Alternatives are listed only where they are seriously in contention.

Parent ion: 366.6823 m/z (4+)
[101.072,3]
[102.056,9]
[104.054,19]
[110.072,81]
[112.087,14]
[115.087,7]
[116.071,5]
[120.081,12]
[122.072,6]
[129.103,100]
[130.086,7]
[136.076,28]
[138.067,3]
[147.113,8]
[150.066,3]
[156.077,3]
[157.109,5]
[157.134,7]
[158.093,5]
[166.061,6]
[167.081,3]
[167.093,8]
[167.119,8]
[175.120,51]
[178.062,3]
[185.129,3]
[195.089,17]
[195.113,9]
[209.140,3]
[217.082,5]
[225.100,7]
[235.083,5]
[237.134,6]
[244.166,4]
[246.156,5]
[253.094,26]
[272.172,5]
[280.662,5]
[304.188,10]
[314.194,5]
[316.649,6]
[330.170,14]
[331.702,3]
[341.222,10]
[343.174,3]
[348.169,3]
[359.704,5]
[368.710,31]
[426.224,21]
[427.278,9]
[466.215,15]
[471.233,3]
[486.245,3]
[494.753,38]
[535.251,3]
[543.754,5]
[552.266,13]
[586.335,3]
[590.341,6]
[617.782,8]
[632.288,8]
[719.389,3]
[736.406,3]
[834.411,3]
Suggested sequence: TKMDHDEYIRR
ID confidence: 99%
PTMs: none; Calculated mass: 1462.6987 Da; Precursor mass error: +1.0 ppm; Share of listed intensity explained: 57%; Taxon: Neurospora crassa
Ions assigned: imm(E) (102.06) | imm(M) (104.05) | imm(H) (110.07) | imm(R-NH3) (112.09) | imm(Y) (136.08) | y1-H2O+ (157.11) | y1-NH3+ (158.09) | y1+ (175.12) | int. DH-CO (225.10) | int. DH (253.09) | y4++ (304.19) | y2-NH3+ (314.19) | y7+++ (330.17) | y5-H2O++ (359.70) | y5++ (368.71) | y6++ (426.22) | y3-NH3+ (427.28) | y7-NH3++ (486.25) | y7++ (494.75) | y8-NH3++ (543.75) | y8++ (552.27) | y4-NH3+ (590.34) | y9++ (617.78) | y5-NH3+ (719.39) | y5+ (736.41) | y6-NH3+ (834.41)

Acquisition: Sample origin: Neurospora crassa. Conditions of this sample: strain: FGSC 2489; genotype: wild type; medium: Vogel's salts, pre-grown on 2% sucrose; treatment: cellobiose; dose: 0.5%; time: 2 minute. Digest: trypsin. The mass spectrometer used for acquisition was Q Exactive.